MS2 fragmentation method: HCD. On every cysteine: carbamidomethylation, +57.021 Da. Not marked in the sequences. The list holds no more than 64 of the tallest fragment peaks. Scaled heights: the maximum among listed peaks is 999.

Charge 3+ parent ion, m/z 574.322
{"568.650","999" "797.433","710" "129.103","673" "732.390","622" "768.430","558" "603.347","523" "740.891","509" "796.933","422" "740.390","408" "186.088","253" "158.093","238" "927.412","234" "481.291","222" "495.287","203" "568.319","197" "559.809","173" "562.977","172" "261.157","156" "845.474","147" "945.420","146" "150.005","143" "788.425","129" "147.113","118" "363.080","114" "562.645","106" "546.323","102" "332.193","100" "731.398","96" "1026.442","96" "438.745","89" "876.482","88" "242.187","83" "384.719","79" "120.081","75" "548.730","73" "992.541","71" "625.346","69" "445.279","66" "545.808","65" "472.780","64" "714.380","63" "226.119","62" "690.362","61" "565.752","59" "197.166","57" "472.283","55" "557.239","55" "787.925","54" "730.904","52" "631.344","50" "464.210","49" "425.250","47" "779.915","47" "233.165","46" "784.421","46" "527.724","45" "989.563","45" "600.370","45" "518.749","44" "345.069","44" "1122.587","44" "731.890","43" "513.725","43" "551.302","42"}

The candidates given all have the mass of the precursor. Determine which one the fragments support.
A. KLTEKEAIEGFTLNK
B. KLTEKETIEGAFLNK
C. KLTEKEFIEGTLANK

Answer: C
The number of matched b and y ions is 11 for A, 11 for B and 22 for C.

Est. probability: 0.99
Annotated peaks: 147.113 y1; 261.157 y2; 332.193 y3; 445.279 y4; 546.323 y5; 603.347 y6; 732.390 y7; 845.474 y8; 992.541 y9; 625.346 y11^2; 740.390 y13^2; 796.933 y14^2; 242.187 b2; 472.283 b4; 600.370 b5; 876.482 b7; 438.745 b7^2; 989.563 b8; 495.287 b8^2; 559.809 b9^2; 730.904 b13^2; 787.925 b14^2; 129.103 y1-18; 714.380 y7-18; 788.425 y14-17^2; 551.302 b9-17^2; 568.319 parent-18^3; 568.650 parent-17^3; 158.093 internal-AN-28; 186.088 internal-AN; 120.081 immonium F; 740.891 y13^2+i; 797.433 y14^2+i